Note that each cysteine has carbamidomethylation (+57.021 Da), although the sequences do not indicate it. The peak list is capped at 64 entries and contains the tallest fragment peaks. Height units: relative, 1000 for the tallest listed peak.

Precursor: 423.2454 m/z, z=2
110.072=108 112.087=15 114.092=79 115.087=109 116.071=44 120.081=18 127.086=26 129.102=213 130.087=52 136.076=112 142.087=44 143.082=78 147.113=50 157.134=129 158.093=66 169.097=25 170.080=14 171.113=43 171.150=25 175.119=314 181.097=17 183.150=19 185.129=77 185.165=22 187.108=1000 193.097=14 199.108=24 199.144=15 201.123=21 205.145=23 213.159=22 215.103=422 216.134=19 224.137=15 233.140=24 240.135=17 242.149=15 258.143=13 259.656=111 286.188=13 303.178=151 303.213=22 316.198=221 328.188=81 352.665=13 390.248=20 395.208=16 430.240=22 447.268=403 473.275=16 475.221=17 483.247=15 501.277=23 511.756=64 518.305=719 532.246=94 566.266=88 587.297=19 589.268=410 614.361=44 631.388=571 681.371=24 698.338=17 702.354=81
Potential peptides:
* DVLAGSKR (99%)
PTMs: none; Calculated monoisotopic mass: 844.4767 Da; Precursor error: -0.5 ppm; Matched intensity: 66%; Cleavages seen: 6 of 7; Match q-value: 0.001; Taxon: Homo sapiens; Neutral mass: 844.476 Da
Explained peaks: {"imm. R-17": 112.09, "internal-LA-28": 157.13, "y1-17": 158.09, "y1": 175.12, "internal-LA": 185.13, "internal-VL-28": 185.17, "a2": 187.11, "internal-VL": 213.16, "b2": 215.10, "internal-SK": 216.13, "y4(2+)": 224.14, "internal-LAG": 242.15, "y5(2+)": 259.66, "y2-17": 286.19, "y2": 303.21, "y6(2+)": 316.20, "b3": 328.19, "y3": 390.25, "y4-17": 430.24, "y4": 447.27, "y5-17": 501.28, "y5": 518.31, "y6-17": 614.36, "y6": 631.39}

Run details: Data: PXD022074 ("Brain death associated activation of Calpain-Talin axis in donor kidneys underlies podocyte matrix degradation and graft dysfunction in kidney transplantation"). The sample comes from Homo sapiens. Sample conditions: run type: fraction series; material: kidney cortex biopsy, pooled; fraction: gel slice 12. Enzyme: trypsin. Run on Q Exactive HF.